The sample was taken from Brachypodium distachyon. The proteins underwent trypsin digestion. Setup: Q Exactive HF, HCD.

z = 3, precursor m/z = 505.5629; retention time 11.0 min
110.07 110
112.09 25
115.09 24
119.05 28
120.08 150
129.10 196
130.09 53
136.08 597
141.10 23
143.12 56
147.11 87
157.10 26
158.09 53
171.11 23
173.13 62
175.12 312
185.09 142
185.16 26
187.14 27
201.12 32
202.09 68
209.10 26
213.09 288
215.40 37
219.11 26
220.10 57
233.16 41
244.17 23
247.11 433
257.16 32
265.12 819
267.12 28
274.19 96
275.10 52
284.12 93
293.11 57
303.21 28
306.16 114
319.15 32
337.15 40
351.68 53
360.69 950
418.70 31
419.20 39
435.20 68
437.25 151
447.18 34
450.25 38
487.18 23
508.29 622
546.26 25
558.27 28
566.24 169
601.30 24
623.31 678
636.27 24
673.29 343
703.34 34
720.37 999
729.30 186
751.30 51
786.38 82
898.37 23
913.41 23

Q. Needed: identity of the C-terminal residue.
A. R, that is, arginine.

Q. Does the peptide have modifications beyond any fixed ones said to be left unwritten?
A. No, there is none to report.

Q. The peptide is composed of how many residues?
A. It has 12 residues.

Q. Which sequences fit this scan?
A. {"TREGNDLYMEMR": "99%"}

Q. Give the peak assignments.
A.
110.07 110 none
112.09 25 immonium R-NH3
115.09 24 none
119.05 28 none
120.08 150 none
129.10 196 none
130.09 53 none
136.08 597 immonium Y
141.10 23 none
143.12 56 none
147.11 87 none
157.10 26 none
158.09 53 y1-NH3+
171.11 23 none
173.13 62 none
175.12 312 y1+
185.09 142 none
185.16 26 none
187.14 27 none
201.12 32 none
202.09 68 none
209.10 26 none
213.09 288 none
215.40 37 none
219.11 26 none
220.10 57 none
233.16 41 none
244.17 23 none
247.11 433 none
257.16 32 none
265.12 819 none
267.12 28 none
274.19 96 none
275.10 52 none
284.12 93 none
293.11 57 none
303.21 28 none
306.16 114 y2+
319.15 32 none
337.15 40 none
351.68 53 none
360.69 950 none
418.70 31 none
419.20 39 none
435.20 68 y3+
437.25 151 none
447.18 34 none
450.25 38 none
487.18 23 none
508.29 622 none
546.26 25 none
558.27 28 none
566.24 169 y4+
601.30 24 none
623.31 678 none
636.27 24 none
673.29 343 b6+
703.34 34 none
720.37 999 none
729.30 186 y5+
751.30 51 none
786.38 82 b7+
898.37 23 none
913.41 23 none

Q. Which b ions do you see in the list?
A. b6 and b7.

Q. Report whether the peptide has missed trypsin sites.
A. 1 missed, following R2.

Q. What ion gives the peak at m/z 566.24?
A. m/z 566.24 represents y4+, namely the last 4 residues (MEMR), charge 1+.

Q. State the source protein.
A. ATP synthase subunit beta, chloroplastic (atpB, B3TN58), residues 206 to 217; the same sequence is also encoded elsewhere (other genes: 4).